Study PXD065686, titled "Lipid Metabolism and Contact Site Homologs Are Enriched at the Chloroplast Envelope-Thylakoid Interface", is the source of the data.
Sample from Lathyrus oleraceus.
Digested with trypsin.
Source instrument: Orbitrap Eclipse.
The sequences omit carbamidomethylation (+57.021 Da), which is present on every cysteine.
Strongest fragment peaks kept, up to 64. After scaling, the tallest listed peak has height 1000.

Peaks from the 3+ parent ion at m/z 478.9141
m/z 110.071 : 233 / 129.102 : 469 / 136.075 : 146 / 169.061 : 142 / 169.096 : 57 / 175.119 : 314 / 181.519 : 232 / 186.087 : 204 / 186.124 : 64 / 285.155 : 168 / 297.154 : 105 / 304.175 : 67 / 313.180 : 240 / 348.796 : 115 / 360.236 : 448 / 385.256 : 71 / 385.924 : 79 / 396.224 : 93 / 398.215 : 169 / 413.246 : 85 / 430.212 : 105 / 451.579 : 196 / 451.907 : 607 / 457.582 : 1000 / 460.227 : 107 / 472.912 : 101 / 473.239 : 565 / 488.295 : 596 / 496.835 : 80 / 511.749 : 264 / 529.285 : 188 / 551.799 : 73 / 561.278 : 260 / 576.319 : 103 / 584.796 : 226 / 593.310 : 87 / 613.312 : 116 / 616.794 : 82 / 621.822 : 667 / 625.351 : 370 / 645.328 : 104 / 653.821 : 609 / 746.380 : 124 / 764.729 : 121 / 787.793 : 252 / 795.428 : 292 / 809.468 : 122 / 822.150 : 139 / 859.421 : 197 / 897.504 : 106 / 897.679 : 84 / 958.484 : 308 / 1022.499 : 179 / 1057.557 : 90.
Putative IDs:
1) KGQVYSM(ox)HQGKR: 99%
Modified residues: oxidation on M7
Elemental formula: C60H99N21O18S
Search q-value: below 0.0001
Source protein: Outer envelope protein 80 (KIW84_057916, A0A9D4X4X6)
Protein positions: 318-329
Measured neutral mass: 1433.720 Da
Ion assignments: {"imm H": 110.071, "imm Y": 136.075, "b_2-NH3": 169.096, "y_1": 175.119, "GQ internal": 186.087, "b_2": 186.124, "GQV internal": 285.155, "b_3-NH3": 297.154, "y_5^2+": 313.180, "y_3": 360.236, "a_4": 385.256, "b_4-NH3": 396.224, "y_7-CH4SO^2+": 398.215, "b_4": 413.246, "y_7^2+": 430.212, "parent-CH4SO^3+": 457.582, "parent-H2O^3+": 472.912, "parent-NH3^3+": 473.239, "y_4": 488.295, "y_8^2+": 511.749, "y_9^2+": 561.278, "b_5": 576.319, "y_10-NH3^2+": 616.794, "y_11-CH4SO^2+": 621.822, "y_5": 625.351, "b_6-H2O": 645.328, "y_11^2+": 653.821, "b_7-CH4SO": 746.380, "y_7-CH4SO": 795.428, "y_7": 859.421, "y_8-CH4SO": 958.484, "y_8": 1022.499, "y_9-CH4SO": 1057.557}